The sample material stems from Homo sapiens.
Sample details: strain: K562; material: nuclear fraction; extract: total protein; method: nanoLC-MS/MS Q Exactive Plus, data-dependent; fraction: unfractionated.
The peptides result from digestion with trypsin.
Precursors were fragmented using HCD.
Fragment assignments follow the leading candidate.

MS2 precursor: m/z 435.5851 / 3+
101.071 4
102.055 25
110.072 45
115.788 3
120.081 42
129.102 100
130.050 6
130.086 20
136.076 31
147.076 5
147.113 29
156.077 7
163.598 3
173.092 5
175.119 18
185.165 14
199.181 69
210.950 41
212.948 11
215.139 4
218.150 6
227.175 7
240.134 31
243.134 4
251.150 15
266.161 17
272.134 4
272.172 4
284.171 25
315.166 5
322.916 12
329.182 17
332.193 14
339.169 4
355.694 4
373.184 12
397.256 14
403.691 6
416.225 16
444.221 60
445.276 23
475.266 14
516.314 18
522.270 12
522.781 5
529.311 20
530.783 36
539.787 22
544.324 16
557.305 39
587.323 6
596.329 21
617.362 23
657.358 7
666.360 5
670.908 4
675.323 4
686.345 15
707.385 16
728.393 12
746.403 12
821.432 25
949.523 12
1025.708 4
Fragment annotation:
147.113 y1
284.171 y2
397.256 y3
544.324 y4
707.385 y5
821.432 y6
949.523 y7
475.266 y7++
539.787 y8++
596.329 y9++
227.175 b2
129.102 y1-H2O
130.086 y1-NH3
266.161 y2-H2O
530.783 y8-H2O++
587.323 y9-H2O++
199.181 a2
102.055 immonium E
110.072 immonium H
120.081 immonium F
136.076 immonium Y
Plausible peptides:
- LIEKNYFLHK: confident
PTMs: none | Elemental formula: C63H97N15O15 | Theoretical neutral mass: 1303.7289 Da | Explained intensity: 53% | Bonds covered: 9 of 9 | Taxon: Homo sapiens | Precursor neutral mass: 1303.733 Da